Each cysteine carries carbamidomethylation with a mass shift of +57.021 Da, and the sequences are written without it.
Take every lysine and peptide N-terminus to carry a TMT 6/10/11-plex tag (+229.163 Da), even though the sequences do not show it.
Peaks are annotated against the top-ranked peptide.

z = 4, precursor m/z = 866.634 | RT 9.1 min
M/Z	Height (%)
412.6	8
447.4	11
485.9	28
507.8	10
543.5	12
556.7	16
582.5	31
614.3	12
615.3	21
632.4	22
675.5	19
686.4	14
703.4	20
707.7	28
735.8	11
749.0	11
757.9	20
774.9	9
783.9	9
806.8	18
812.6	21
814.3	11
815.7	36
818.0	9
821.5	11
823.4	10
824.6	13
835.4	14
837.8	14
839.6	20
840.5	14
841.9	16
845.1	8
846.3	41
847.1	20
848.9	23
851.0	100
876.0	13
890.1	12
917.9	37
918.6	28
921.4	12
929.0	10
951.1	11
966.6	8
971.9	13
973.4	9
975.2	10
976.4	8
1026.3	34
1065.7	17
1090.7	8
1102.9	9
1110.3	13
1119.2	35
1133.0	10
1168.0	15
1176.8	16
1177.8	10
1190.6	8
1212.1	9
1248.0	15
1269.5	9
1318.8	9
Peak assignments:
447.4	y2 +AK
632.4	y4 +NA
703.4	y5 +A
507.8	y8^2 +SSH
543.5	y9^2 +A
917.9	y16^2
1026.3	y18^2 +TN(+0.98)
1090.7	y19^2 +E
1119.2	y20^2 +G
1176.8	y21^2 +D
1212.1	y22^2 +A
1248.0	y23^2 +A
615.3	b4
823.4	b6 +AH
485.9	b7^2 +M(+15.99)
757.9	b13^2
815.7	b14^2 +N(+0.98)
614.3	b10^2 or y4-H2O
686.4	b5 or y5-NH3
Possible identities:
1. QAGEAHM(+15.99)AADGETN(+0.98)GSCENSDASSHANAAK (85%)
2. QAGEAHM(+15.99)AADGETNGSCEN(+0.98)SDASSHANAAK (10%)
Positional isomers that this scan does not fully resolve.
Modified residues: oxidation on M7 and deamidation on N14
Molecular formula: C130[13C]8H217N41[15N]2O57S2
Theoretical neutral mass: 3462.5054 Da
Intensity explained: 34%
Cleavages seen: 15 of 29
Protein: Histone-lysine N-methyltransferase EHMT1 (EHMT1, Q9H9B1)

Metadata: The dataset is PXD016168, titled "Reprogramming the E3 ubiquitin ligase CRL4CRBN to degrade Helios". Sample: Homo sapiens. Recorded for this sample: run type: fraction series; strain: Jurkat; material: cells; health: T-cell acute lymphoblastic leukemia cell line; time: 4 hours; tmt channels: vehicle (DMSO) x3, ALV1 1 µM, ALV2 1 µM; fraction: 19. Protease used: trypsin. The instrument in this experiment was Orbitrap Fusion Lumos; ions were fragmented by CID. The fragment scans are low resolution (about ±0.5 m/z).